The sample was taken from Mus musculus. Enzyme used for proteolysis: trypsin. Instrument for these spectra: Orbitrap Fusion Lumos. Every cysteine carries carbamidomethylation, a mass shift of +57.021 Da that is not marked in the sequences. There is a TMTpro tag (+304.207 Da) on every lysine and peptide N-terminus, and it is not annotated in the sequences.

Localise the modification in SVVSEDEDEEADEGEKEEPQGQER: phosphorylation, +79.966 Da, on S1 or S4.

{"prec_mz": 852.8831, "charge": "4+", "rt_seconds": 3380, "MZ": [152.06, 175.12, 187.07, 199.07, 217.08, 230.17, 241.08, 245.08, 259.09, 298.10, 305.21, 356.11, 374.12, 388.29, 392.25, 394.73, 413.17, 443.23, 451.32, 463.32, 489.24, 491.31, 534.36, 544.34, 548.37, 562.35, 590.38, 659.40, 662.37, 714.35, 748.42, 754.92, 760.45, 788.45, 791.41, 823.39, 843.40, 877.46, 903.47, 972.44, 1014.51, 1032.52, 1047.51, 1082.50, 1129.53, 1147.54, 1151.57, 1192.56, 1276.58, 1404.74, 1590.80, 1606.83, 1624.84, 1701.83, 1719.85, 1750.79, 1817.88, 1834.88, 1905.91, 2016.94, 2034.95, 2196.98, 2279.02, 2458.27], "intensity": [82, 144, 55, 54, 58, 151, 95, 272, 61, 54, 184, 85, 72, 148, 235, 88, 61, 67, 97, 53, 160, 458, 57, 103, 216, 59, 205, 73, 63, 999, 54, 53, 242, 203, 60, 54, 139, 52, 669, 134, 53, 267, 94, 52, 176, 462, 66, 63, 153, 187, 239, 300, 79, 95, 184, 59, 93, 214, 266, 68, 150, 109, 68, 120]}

Localized to S4: SVVS[+79.9663]EDEDEEADEGEKEEPQGQER. What is seen for b1 at 392.25, b2 at 491.31 and b3 at 590.38 fits S4 and does not fit S1.

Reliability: firm
Peak annotations: y1 at 175.12; y4 at 489.24; y6 at 714.35; y7 at 843.40; y8 at 972.44; y9 at 1404.74; y11 at 1590.80; y12 at 1719.85; y13 at 1834.88; y14 at 1905.91; y15 at 2034.95; y16^2 at 1082.50; y17 at 2279.02; b1 at 392.25; b2 at 491.31; b3 at 590.38; y12-18 at 1701.83; y15-18 at 2016.94; b4-98 at 659.40; b5-98 at 788.45; b6-98 at 903.47; b7-98 at 1032.52; b8-98 at 1147.54; b9-98 at 1276.58; a2 at 463.32; int(AD) at 187.07; int(ED-28) at 217.08; int(EE-18) at 241.08; int(ED) at 245.08; int(EE) at 259.09; int(EDE-18) at 356.11; int(EDE) at 374.12; int(EK-28) at 534.36; int(EK-18) at 544.34; int(EK) at 562.35; int(EGEK) at 748.42; whole tag at 305.21